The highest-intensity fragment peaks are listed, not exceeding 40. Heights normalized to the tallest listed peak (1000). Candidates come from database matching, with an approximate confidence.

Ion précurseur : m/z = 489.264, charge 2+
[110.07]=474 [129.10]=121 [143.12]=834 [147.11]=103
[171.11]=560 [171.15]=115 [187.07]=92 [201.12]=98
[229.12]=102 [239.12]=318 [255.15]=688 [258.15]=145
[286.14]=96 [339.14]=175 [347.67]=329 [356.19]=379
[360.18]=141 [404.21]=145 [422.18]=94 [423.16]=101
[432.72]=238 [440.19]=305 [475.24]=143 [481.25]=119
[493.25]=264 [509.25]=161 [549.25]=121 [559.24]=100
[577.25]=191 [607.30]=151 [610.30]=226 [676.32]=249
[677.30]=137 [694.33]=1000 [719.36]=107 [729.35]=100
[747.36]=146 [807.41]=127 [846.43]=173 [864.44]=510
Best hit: LGISNHTHV
Conf.: 99%
Theoretical neutral mass: 976.5090 Da
Matched intensity: 77%
Protein: Thiosulfate sulfurtransferase (TST, Q16762)
Location: 88-96
Measured neutral mass: 976.513 Da
Peak annotations:
- immonium H, 110.07
- a2, 143.12
- b2, 171.11
- int. IS, 201.12
- int. HT, 239.12
- y2, 255.15
- int. GIS, 258.15
- int. SNH, 339.14
- y6(2+), 347.67
- y3, 356.19
- y7(2+), 404.21
- y8(2+), 432.72
- int. SNHT, 440.19
- y4-H2O, 475.24
- y4, 493.25
- y5, 607.30
- y6-H2O, 676.32
- y6-NH3, 677.30
- y6, 694.33
- y7, 807.41
- y8-H2O, 846.43
- y8, 864.44

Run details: Species sampled: Homo sapiens. Experimental condition: clinical group: histologically normal; time: adult; material: liver; extract: basic reversed-phase peptide fractionation; method: basic reversed-phase fractionation, LTQ Orbitrap Velos; fraction: 03. Spectra were acquired by HCD fragmentation.